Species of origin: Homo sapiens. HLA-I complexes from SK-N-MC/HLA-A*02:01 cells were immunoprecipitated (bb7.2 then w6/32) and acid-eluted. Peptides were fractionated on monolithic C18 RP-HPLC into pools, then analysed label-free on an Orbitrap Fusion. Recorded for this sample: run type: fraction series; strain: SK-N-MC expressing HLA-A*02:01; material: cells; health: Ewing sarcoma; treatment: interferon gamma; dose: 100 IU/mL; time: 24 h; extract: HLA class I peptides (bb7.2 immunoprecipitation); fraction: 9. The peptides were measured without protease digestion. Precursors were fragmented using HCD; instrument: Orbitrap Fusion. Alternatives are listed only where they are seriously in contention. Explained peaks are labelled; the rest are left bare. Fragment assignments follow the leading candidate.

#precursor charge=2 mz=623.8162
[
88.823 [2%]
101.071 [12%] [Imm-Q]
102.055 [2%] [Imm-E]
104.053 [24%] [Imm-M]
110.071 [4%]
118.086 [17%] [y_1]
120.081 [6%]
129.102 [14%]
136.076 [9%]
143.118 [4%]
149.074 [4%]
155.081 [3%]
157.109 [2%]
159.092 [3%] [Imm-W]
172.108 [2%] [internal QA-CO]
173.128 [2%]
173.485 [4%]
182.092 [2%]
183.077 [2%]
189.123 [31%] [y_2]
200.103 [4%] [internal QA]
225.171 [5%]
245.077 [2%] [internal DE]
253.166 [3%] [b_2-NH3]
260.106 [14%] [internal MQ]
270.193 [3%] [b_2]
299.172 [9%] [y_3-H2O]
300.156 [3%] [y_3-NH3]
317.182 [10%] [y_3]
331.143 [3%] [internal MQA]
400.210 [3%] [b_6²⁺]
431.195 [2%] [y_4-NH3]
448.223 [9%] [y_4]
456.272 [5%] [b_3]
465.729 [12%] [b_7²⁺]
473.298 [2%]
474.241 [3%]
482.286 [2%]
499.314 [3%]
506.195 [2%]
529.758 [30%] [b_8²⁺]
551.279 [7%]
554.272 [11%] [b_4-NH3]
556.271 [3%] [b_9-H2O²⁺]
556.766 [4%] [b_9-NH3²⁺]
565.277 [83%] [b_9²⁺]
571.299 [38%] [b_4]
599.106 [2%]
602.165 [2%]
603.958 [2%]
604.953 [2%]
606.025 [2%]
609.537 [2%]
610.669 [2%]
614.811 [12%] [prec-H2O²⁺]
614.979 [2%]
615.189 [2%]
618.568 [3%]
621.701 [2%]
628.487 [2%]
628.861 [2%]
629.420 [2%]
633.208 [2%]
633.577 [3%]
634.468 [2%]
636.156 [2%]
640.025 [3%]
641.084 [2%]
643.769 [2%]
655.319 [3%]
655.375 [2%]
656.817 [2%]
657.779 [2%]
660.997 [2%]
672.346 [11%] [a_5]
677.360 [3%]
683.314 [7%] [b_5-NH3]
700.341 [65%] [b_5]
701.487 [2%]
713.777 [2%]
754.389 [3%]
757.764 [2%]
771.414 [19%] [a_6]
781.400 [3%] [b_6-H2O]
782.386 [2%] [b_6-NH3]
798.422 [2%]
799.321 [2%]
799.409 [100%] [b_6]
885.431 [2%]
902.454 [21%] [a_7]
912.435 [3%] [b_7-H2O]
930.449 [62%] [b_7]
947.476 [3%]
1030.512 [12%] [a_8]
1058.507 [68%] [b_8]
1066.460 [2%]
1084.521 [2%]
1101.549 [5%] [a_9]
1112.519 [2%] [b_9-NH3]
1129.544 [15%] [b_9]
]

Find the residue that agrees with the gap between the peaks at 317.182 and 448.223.
Gap: 131.041 | Match: methionine (M) | Residue mass: 131.040

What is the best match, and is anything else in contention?
RLWDEVMQAV
Confidence: 99%